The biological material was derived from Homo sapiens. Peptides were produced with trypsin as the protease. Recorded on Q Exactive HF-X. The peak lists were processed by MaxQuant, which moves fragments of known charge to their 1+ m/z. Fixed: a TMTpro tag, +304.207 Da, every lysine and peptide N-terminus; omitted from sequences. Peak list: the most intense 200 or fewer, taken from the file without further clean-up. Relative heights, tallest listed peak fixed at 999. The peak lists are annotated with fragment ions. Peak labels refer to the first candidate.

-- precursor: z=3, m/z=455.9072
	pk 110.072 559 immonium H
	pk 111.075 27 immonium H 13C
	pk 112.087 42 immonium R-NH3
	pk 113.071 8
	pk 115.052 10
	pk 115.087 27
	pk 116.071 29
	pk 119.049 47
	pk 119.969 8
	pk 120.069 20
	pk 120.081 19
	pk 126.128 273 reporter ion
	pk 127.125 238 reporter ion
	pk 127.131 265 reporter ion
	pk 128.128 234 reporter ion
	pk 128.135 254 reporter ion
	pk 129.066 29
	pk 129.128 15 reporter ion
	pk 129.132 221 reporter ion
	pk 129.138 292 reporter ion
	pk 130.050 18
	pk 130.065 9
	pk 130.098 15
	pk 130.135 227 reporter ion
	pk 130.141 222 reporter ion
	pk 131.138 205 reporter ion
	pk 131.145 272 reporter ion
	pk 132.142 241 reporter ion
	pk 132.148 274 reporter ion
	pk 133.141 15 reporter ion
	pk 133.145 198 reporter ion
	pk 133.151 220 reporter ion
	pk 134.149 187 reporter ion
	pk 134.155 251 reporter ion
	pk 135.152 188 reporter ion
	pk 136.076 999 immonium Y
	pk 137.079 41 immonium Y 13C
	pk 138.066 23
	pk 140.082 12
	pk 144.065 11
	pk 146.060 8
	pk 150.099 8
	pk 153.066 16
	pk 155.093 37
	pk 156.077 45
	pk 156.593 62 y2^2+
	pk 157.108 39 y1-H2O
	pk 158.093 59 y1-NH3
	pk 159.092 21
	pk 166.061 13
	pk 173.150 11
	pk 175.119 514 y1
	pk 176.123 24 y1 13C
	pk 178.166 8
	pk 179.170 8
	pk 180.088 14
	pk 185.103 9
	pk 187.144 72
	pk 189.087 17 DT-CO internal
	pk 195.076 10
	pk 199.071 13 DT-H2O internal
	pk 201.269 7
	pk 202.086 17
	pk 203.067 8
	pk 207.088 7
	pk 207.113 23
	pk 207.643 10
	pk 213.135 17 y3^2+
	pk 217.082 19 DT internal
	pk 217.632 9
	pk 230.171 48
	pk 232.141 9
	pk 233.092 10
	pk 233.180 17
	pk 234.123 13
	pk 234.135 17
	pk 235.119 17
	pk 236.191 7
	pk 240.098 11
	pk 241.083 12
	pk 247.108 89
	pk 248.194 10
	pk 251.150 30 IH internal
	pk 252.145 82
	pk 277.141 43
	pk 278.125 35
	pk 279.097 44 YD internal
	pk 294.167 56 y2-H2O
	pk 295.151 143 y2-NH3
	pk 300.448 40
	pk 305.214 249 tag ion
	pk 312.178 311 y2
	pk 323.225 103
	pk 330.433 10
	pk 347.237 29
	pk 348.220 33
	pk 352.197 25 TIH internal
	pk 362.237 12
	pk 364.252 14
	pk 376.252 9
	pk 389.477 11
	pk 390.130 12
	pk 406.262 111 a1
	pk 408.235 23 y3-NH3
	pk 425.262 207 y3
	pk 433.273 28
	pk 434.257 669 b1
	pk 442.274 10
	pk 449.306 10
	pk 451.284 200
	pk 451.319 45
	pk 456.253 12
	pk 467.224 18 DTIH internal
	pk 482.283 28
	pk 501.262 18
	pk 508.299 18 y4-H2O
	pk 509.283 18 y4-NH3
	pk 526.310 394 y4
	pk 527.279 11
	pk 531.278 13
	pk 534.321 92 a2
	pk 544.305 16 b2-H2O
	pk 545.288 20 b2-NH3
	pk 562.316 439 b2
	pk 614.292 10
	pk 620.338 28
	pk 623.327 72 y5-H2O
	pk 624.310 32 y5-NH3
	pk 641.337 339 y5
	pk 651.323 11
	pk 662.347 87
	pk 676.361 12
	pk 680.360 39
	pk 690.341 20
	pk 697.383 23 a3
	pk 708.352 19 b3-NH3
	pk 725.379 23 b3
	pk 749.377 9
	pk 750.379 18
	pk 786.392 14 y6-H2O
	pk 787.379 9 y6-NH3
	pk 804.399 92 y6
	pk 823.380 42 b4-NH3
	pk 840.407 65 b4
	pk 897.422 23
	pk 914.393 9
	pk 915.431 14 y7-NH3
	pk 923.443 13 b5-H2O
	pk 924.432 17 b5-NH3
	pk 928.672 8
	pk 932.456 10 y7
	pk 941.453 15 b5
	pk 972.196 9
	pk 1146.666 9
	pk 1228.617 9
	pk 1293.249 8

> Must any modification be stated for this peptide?
No.

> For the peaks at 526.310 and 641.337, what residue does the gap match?
gap=115.027; residue=aspartate (D); residue mass=115.027

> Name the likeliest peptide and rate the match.
EQYDTIHR
Confidence in the match: 99%

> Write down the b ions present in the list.
b1, b2, b3, b4 and b5.

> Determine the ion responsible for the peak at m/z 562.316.
The peak at m/z 562.316 is assigned to b2, which represents the first 2 residues (EQ), charge 1+.

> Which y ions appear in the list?
y1, y2, y3, y4, y5, y6 and y7.

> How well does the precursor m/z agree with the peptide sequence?
The error is -0.8 ppm, given a calculated m/z of 455.9076.